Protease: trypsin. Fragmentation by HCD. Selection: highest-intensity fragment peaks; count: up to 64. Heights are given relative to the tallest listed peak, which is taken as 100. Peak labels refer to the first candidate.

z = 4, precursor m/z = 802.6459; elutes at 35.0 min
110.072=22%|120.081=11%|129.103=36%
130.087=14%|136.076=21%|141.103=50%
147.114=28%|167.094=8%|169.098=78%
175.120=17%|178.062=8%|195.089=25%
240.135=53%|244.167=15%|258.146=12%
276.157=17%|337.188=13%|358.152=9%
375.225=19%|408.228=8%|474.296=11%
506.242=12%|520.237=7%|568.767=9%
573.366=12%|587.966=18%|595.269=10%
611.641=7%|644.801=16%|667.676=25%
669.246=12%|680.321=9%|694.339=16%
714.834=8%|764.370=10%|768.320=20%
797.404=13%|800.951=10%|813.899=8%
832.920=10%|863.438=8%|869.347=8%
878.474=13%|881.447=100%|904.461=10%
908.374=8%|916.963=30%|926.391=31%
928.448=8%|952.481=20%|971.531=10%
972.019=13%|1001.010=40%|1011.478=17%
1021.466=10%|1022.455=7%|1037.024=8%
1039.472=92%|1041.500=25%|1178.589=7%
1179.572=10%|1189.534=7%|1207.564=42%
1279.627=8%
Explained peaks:
y16++	881.447
b10	1039.472
internal PA	169.098
internal APA	240.135
internal PA-CO	141.103
b12	1207.564
y19++	1001.010
y1-H2O	129.103
b9	926.391
y17++	916.963
y1	147.114
y19+++	667.676
immonium H	110.072
y18++	952.481
b7	768.320
y3	375.225
y16+++	587.966
a10	1011.478
y2	276.157
y1-NH3	130.087
internal PAPA	337.188
y14++	797.404
b6	669.246
y5	573.366
y2-H2O	258.146
y4	474.296
y15++	832.920
b10-H2O	1021.466
a12	1179.572
y8	904.461
b11++	568.767
b9-H2O	908.374
y11	1279.627
internal PAPAA	408.228
y10	1178.589
b10++	520.237
y17+++	611.641
Proposed peptide: DTEGEHVTGLPAPAAPASVQTHHDTDVVVEK
Chance of being right: 99%
Modifications: none | Chemical formula: C137H215N39O50 | Intensity explained: 74% | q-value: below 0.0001 | Measured neutral mass: 3206.554 Da | Residues the ladder does not order: D1-H6, T8-G9, S18-Q20, D24-D26